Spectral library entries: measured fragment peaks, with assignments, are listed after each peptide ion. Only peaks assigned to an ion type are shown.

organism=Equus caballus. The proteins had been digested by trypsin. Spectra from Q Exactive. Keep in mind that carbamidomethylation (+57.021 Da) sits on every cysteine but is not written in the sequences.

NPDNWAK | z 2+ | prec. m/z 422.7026
129.103 100 y1-H2O+
130.087 62 y1-NH3+
147.113 67 y1+
159.092 27 imm W
195.077 9 b2-NH3+
201.124 16 y2-NH3+
218.150 25 y2+
327.131 13 b3+
365.681 14 y6++
404.230 9 y3+
416.158 6 internal DNW
518.277 13 y4+
633.300 19 y5+
730.354 5 y6+
How sure: almost certain

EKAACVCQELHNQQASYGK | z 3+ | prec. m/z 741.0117
101.072 5 imm Q
101.108 2 imm K
102.056 4 a1+
110.072 16 imm H
115.087 3 internal AA-CO
129.103 100 y1-H2O+
130.087 9 y1-NH3+
133.043 14 imm C(cam)
136.076 13 imm Y
143.082 2 internal AA
147.113 10 y1+
186.124 6 y2-H2O+
204.135 28 y2+
232.076 8 internal AC
232.112 9 internal CV-CO
240.135 30 b2-H2O+
251.151 2 internal LH
252.110 3 internal HN
258.145 6 b2+
260.107 5 internal CV
289.097 4 internal CQ
303.113 10 internal AAC
311.172 12 b3-H2O+
329.183 8 b3+
331.144 2 internal ACV
367.199 13 y3+
382.209 4 b4-H2O+
402.183 2 internal AACV
418.140 5 internal CQE
420.138 2 internal CVC
454.231 11 y4+
508.231 2 internal HNQQ
516.748 3 y9++
525.268 6 y5+
542.240 2 b5-H2O+
636.300 2 y6-NH3+
653.329 2 y6+
764.361 2 y7-NH3+
781.855 4 y13++
895.429 9 y8+
911.405 3 y15++
946.928 2 y16++
947.424 3 y16++ isotope
1032.488 8 y9+
1145.574 3 y10+
1274.609 2 y11+
1562.706 3 y13+
How sure: almost certain

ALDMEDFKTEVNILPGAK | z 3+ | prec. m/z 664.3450
102.056 4 imm E
104.054 6 imm M
120.081 19 imm F
129.103 64 y1-H2O+
130.087 7 y1-NH3+
147.113 10 y1+
155.082 13 internal PG
157.134 100 a2+
185.129 31 b2+
200.140 9 y2-H2O+
201.124 13 y2-NH3+
218.151 10 y2+
219.081 19 internal DM-CO
226.119 21 internal PGA
228.135 6 internal NI
229.119 11 internal LD
230.151 6 internal KT
245.078 4 internal ED
247.076 12 internal DM
261.091 3 internal ME
275.172 14 y3+
276.171 6 internal FK
300.156 22 b3+
354.216 5 y4-H2O+
372.225 95 y4+
376.119 9 internal DME
485.310 15 y5+
491.147 6 internal DMED
712.438 4 y7+
811.506 5 y8+
940.546 3 y9+
1041.595 8 y10+
How sure: almost certain